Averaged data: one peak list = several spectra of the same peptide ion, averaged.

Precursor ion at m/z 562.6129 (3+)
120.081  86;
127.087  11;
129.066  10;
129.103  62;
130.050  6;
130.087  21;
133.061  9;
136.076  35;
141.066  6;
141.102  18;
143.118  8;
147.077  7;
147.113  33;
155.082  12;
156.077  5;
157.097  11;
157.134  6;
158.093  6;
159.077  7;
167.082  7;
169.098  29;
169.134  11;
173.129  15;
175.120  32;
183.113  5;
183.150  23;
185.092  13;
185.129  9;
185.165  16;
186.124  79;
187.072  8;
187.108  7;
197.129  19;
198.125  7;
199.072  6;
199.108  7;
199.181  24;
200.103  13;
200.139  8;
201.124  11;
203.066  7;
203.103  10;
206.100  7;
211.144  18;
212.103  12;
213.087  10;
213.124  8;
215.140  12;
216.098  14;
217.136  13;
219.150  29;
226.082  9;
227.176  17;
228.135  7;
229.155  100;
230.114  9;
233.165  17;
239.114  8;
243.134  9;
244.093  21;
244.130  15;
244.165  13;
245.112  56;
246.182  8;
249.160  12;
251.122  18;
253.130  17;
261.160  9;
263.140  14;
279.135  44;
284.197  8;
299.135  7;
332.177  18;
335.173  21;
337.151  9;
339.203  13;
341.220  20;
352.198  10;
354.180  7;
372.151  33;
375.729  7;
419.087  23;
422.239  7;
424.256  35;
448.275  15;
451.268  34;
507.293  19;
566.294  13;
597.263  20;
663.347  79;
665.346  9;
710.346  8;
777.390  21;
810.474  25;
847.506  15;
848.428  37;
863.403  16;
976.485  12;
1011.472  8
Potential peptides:
  NEQPQIQANPDYLR (confidence 99%)
Modifications: none | Molecular formula: C72H112N22O25 | Calculated monoisotopic mass: 1684.8169 Da | Bonds covered: 10 of 13 | Stretches of unproven order: N1-E2, P4-Q5, Y12-L13
Fragment matches: 136.076 = Y immonium, 158.093 = y1-NH3, 175.120 = y1, 216.098 = a2, 226.082 = b2-H2O, 244.093 = b2, 332.177 = y5^2, 339.203 = internal PQI, 354.180 = internal QPQ, 372.151 = b3, 451.268 = y3, 566.294 = y4, 597.263 = b5, 663.347 = y5, 710.346 = b6, 777.390 = y6, 848.428 = y7, 976.485 = y8

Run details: Taxonomy: Escherichia coli. Peptide fragmentation: HCD.